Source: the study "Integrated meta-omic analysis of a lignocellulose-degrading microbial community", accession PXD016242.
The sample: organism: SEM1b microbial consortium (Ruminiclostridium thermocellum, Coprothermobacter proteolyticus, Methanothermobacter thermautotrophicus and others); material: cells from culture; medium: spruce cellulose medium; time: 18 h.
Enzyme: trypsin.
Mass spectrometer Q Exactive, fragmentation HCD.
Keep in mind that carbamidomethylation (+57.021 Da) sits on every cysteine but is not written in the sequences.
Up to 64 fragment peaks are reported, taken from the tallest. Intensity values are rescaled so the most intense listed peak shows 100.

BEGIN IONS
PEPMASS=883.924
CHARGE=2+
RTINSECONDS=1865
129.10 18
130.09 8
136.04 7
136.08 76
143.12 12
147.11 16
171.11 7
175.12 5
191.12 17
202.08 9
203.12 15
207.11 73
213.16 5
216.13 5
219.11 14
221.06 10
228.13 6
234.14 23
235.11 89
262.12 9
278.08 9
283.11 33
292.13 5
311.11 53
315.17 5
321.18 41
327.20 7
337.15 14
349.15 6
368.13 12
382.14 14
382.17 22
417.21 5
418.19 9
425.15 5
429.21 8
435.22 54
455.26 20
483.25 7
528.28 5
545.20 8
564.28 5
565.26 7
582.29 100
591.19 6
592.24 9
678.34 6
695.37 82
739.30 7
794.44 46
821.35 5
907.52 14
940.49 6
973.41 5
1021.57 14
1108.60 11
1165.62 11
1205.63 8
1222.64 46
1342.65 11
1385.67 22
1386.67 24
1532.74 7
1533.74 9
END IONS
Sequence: YAFM(diox)GGSNLVIFNSSK (prob. 90%)
Formula: C79H119N19O25S
Cleavages seen: 14 of 15
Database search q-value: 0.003
Protein match: Extracellular solute-binding protein family 1 (Cthe_1020, A3DE73)
Labelled peaks: {"y1-H2O": 129.10, "y1-NH3": 130.09, "Y immonium": 136.08, "y1": 147.11, "int. AF-CO": 191.12, "int. SN": 202.08, "a2": 207.11, "int. LV": 213.16, "y2-H2O": 216.13, "int. AF": 219.11, "int. M(diox)G": 221.06, "int. NL": 228.13, "y2": 234.14, "b2": 235.11, "int. FN": 262.12, "int. M(diox)GG": 278.08, "int. FM(diox)-CO": 283.11, "int. FM(diox)": 311.11, "int. SNL": 315.17, "y3": 321.18, "int. NLV": 327.20, "int. FNS": 349.15, "int. FM(diox)G": 368.13, "int. AFM(diox)": 382.14, "b3": 382.17, "y4-H2O": 417.21, "y4-NH3": 418.19, "int. FM(diox)GG": 425.15, "y4": 435.22, "b4": 545.20, "y5-H2O": 564.28, "y5-NH3": 565.26, "y5": 582.29, "y6-NH3": 678.34, "y6": 695.37, "y7": 794.44, "y8": 907.52, "b9": 973.41, "y9": 1021.57, "y10": 1108.60, "y11": 1165.62, "y12": 1222.64, "y13": 1385.67, "y13 M+1": 1386.67, "y14": 1532.74, "y14 M+1": 1533.74}